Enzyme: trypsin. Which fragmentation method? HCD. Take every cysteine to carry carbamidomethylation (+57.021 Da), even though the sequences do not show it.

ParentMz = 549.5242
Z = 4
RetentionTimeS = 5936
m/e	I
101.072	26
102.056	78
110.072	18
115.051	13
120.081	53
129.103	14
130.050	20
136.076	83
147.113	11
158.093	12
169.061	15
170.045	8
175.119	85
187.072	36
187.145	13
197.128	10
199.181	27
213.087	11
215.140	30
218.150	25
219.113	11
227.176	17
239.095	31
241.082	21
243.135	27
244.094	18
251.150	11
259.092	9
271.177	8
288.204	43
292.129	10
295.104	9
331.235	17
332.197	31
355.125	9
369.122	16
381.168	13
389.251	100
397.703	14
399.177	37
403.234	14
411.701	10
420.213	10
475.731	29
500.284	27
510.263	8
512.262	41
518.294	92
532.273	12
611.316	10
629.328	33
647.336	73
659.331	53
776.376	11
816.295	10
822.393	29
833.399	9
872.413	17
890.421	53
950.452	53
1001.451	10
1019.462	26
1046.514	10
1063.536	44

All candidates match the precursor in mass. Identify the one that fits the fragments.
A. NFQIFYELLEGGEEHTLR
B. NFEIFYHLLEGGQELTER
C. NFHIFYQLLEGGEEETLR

The peptide is NFHIFYQLLEGGEEETLR (C).

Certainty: 0.99
Peak identities: 175.119: y1, 288.204: y2, 389.251: y3, 518.294: y4, 647.336: y5, 776.376: y6, 833.399: y7, 890.421: y8, 1019.462: y9, 399.177: b3, 512.262: b4, 659.331: b5, 822.393: b6, 411.701: b6++, 950.452: b7, 475.731: b7++, 1063.536: b8, 532.273: b8++, 158.093: y1-NH3, 271.177: y2-NH3, 500.284: y4-H2O, 629.328: y5-H2O, 872.413: y8-H2O, 1001.451: y9-H2O, 381.168: b3-H2O, 1046.514: b8-NH3, 115.051: GG internal, 169.061: EG-H2O internal, 187.072: EG internal, 187.145: TL-CO internal, 197.128: TL-H2O internal, 199.181: LL-CO internal, 215.140: TL internal, 227.176: LL internal, 241.082: EE-H2O internal, 243.135: LE internal, 244.094: EGG internal, 251.150: HI internal, 259.092: EE internal, 292.129: YQ internal, 101.072: Imm-Q, 102.056: Imm-E, 110.072: Imm-H, 120.081: Imm-F, 136.076: Imm-Y